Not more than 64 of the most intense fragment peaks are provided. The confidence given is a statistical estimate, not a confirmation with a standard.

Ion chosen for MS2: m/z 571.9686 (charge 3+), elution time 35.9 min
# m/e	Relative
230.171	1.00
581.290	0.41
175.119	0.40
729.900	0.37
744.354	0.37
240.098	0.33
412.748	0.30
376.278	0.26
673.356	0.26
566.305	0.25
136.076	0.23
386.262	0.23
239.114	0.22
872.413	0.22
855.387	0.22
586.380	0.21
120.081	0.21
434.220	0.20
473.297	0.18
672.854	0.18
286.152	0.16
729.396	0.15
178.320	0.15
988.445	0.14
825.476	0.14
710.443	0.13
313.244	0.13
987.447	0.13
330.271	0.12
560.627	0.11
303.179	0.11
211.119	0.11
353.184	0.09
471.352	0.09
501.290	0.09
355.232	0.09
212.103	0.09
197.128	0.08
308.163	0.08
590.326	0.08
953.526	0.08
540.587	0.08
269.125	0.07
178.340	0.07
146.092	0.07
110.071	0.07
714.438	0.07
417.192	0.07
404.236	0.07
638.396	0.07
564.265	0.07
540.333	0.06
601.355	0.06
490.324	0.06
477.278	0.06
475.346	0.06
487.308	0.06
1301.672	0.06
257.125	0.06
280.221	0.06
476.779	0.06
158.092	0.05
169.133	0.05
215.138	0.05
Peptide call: QQLK[+229.1629]DQYFMQR, confident
PTMs: a TMT 6/10/11-plex tag on K4 | Calculated monoisotopic mass: 1712.8871 Da | Precursor mass error: -1.8 ppm | Matched intensity: 68% | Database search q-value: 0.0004 | From protein: STE20-like serine/threonine-protein kinase (SLK, Q9H2G2) | Protein positions: 1025-1035 | Residues whose order the peaks leave open: none
Fragment assignments:
175.119  y1
303.179  y2
434.220  y3
581.290  y4
744.354  y5
872.413  y6
987.447  y7
672.854  y8^2
729.396  y9^2
257.125  b2
158.092  y1-NH3
286.152  y2-NH3
417.192  y3-NH3
564.265  y4-NH3
855.387  y6-NH3
239.114  b2-H2O
240.098  b2-NH3
353.184  b3-NH3
710.443  b4-NH3
355.232  b4-H2O^2
825.476  b5-NH3
412.748  b5-H2O^2
953.526  b6-NH3
476.779  b6-H2O^2
471.352  int. LK[+229.1629]
473.297  int. K[+229.1629]D
586.380  int. LK[+229.1629]D
601.355  int. K[+229.1629]DQ
714.438  int. QLK[+229.1629]D
120.081  imm(F)
136.076  imm(Y)
230.171  whole tag
477.278  b6-H2O^2 M+1
673.356  y8^2 M+1
988.445  y7 M+1

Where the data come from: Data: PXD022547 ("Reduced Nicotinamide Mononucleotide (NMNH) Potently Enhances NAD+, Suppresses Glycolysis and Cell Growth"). This one is from Homo sapiens. Conditions of this sample: material: cultured cells. The peptides come from proteins digested with trypsin. Peptides were fragmented with HCD and the spectra were recorded on Orbitrap Fusion Lumos.